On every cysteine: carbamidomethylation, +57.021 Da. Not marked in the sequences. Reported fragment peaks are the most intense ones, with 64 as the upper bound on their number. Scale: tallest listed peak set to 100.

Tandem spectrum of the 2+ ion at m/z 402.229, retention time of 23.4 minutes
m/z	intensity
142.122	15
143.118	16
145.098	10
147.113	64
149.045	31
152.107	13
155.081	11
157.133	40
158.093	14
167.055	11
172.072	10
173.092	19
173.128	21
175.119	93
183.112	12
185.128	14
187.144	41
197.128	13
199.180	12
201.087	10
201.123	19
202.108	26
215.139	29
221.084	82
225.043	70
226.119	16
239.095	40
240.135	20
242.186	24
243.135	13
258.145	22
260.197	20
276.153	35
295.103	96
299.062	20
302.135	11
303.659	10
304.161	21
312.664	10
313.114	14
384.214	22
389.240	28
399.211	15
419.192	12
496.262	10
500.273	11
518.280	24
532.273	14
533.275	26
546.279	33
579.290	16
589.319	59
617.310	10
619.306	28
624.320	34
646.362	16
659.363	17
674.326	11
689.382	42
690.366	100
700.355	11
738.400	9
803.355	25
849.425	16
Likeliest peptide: LTAEIEK - 0.98
Modified residues: none
Matched intensity: 26%
Cleavages seen: 6 of 6
Residues the ladder does not order: none
Explained peaks:
y6: 690.366
y1: 147.113
y5: 589.319
a2: 187.144
y2: 276.153
b2: 215.139
y3: 389.240
y4: 518.280
y2-H2O: 258.145
b2-H2O: 197.128
y4-H2O: 500.273
internal TAE: 302.135

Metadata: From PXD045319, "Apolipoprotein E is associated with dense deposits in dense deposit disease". Species of origin: Homo sapiens. Enzyme: trypsin.